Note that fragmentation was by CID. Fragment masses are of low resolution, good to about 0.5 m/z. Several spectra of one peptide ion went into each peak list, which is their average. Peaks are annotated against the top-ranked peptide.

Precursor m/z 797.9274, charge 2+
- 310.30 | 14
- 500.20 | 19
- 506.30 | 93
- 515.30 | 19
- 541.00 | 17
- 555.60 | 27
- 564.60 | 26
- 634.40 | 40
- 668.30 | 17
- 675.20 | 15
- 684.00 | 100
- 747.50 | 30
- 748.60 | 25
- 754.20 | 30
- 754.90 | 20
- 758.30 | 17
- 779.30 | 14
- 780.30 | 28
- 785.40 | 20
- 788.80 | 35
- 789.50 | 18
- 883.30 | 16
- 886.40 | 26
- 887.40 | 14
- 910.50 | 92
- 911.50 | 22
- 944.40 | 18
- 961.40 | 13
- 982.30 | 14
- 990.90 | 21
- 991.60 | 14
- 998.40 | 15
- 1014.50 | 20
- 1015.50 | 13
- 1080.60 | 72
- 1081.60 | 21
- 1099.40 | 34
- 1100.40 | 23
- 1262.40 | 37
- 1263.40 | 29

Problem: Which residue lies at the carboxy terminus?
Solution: Lysine (K).

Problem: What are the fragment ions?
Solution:
310.30 → y2
506.30 → y4
634.40 → y5
747.50 → y6
910.50 → y7
1080.60 → y9
541.00 → y9 2+
684.00 → y12 2+
515.30 → b5
961.40 → b9
668.30 → b7-NH3
944.40 → b9-NH3
788.80 → precursor-H2O 2+
911.50 → y7 iso1
1081.60 → y9 iso1

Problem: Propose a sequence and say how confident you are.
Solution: VENGDGIYLKPVYK, probability 0.99

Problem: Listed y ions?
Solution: y2, y4, y5, y6, y7, y9 and y12.

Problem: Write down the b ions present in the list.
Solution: b5 and b9.